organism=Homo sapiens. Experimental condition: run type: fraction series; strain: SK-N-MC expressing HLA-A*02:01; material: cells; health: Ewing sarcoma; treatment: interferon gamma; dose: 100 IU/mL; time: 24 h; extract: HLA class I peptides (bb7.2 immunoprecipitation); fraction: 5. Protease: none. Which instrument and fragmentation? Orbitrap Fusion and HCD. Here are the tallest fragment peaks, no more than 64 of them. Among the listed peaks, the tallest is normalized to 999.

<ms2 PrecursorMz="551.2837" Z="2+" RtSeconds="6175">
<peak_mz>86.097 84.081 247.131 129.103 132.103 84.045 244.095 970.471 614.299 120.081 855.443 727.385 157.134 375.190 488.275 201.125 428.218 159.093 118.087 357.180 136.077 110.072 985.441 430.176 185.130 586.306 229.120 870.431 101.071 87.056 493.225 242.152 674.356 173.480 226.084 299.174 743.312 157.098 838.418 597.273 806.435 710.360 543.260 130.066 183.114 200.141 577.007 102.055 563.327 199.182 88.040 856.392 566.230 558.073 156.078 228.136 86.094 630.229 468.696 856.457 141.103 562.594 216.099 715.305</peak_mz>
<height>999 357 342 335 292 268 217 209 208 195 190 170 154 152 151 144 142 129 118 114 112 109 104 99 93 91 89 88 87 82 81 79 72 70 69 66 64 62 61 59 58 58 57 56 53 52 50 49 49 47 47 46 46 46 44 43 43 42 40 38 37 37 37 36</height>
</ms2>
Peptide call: ALNEWLQDI (very strong)
Modifications: none; Precursor mass error: +2.4 ppm; Intensity explained: 66%; Bonds covered: 7 of 8; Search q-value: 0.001; Taxon: Homo sapiens; Measured neutral mass: 1100.553 Da; Order taken from the database: A1-L2
Identified fragments: 86.097 (L/I immonium), 247.131 (y2), 132.103 (y1), 84.045 (E-18 immonium), 244.095 (internal-NE), 970.471 (b8), 614.299 (b5), 855.443 (b7), 727.385 (b6), 157.134 (a2), 375.190 (y3), 488.275 (y4), 428.218 (b4), 159.093 (W immonium), 357.180 (y3-18), 430.176 (internal-NEW), 185.130 (b2), 586.306 (a5), 229.120 (y2-18), 101.071 (Q immonium), 87.056 (N immonium), 242.152 (internal-LQ), 674.356 (y5), 226.084 (internal-NE-18), 299.174 (b3), 838.418 (b7-17), 597.273 (b5-17), 710.360 (b6-17), 543.260 (internal-LNEW), 200.141 (internal-LN-28), 102.055 (E immonium), 88.040 (D immonium), 228.136 (internal-LN), 216.099 (internal-NE-28)